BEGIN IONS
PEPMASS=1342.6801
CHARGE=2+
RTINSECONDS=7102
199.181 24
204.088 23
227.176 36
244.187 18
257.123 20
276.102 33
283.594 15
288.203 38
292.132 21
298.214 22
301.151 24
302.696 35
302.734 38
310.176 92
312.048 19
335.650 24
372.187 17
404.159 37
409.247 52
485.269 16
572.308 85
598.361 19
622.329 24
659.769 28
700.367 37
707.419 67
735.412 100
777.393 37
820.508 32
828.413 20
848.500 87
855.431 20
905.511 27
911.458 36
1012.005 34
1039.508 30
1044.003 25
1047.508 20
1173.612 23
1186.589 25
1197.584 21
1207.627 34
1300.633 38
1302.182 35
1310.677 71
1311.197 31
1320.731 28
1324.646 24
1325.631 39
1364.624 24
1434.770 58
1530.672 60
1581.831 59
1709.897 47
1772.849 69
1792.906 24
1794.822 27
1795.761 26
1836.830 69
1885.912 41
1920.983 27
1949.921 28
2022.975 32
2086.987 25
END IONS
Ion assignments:
199.181 a2+
227.176 b2+
257.123 internal QQ
276.102 internal QM(ox)
298.214 b3+
301.151 internal ATQ
310.176 y2+
372.187 internal ATQA
404.159 internal QM(ox)Q
409.247 y3+
572.308 y4+
598.361 b6+
700.367 y5+
707.419 a7+
735.412 b7+
820.508 a8+
828.413 y6+
848.500 b8+
905.511 b9+
911.458 y7-CH4SO+
1012.005 y17-CH4SO++
1044.003 y17++
1186.589 y9-CH4SO+
1207.627 b12+
1300.633 y10-CH4SO+
1310.677 precursor-CH4SO++
1320.731 b13+
1364.624 y10+
1434.770 b14+
1581.831 b15+
1709.897 b16+
1772.849 y15-CH4SO+
1836.830 y15+
1920.983 b18-CH4SO+
1949.921 y16+
2086.987 y17+
Best candidate: LLATQAHLGSTNLNFQM(ox)QQYVYK
Match probability: 99%
Elemental formula: C120H186N32O36S
Calculated mass: 2683.3428 Da
Precursor error: +1.1 ppm
Explained intensity: 66%
Cleavages seen: 16 of 22
Protein match: Small ribosomal subunit protein uS2 (rps-0, P46769)
Location: 18-40
Organism: Caenorhabditis elegans
Measured neutral mass: 2683.346 Da

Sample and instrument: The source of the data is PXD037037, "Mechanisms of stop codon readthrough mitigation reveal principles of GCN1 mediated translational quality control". The study covers Caenorhabditis elegans and Homo sapiens. Proteins were digested with trypsin. Spectra were acquired by HCD fragmentation; the instrument was Q Exactive HF.